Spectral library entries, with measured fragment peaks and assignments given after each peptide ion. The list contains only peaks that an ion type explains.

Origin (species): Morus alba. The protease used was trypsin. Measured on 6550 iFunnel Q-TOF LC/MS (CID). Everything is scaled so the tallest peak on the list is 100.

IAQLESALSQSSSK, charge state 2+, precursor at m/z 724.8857
84.043:31 <E-H2O immonium>
86.095:100 <L/I immonium>
101.070:68 <Q immonium>
185.127:12 <b2>
214.157:11 <int. QL-CO>
242.149:14 <int. QL>
285.191:11 <a3>
313.186:67 <b3>
321.175:11 <y3>
408.212:25 <y4>
536.259:20 <y5>
555.316:16 <b5>
623.294:67 <y6>
623.819:40 <y12-H2O++>
624.329:39 <b6-H2O>
632.832:75 <y12++>
668.347:36 <y13++>
695.376:18 <b7-H2O>
713.385:28 <b7>
715.875:34 <parent-H2O++>
736.381:51 <y7>
807.406:13 <y8>
894.452:31 <y9>
895.499:20 <b9-H2O>
1023.498:46 <y10>
1041.544:14 <b10>
1136.587:23 <y11>
1137.586:28 <y11 isotope>
1247.617:11 <y12-NH3>
Probability correct: 0.99

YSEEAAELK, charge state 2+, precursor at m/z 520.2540
130.084:17 <y1-NH3>
136.074:100 <Y immonium>
147.112:42 <y1>
223.103:47 <a2>
233.089:35 <b2-H2O>
251.100:82 <b2>
389.241:11 <y3>
460.280:48 <y4>
509.193:10 <b4>
511.248:35 <parent-H2O++>
531.317:24 <y5>
580.226:8 <b5>
633.243:7 <b6-H2O>
651.267:15 <b6>
660.355:45 <y6>
789.396:89 <y7>
876.429:72 <y8>
Probability correct: 0.99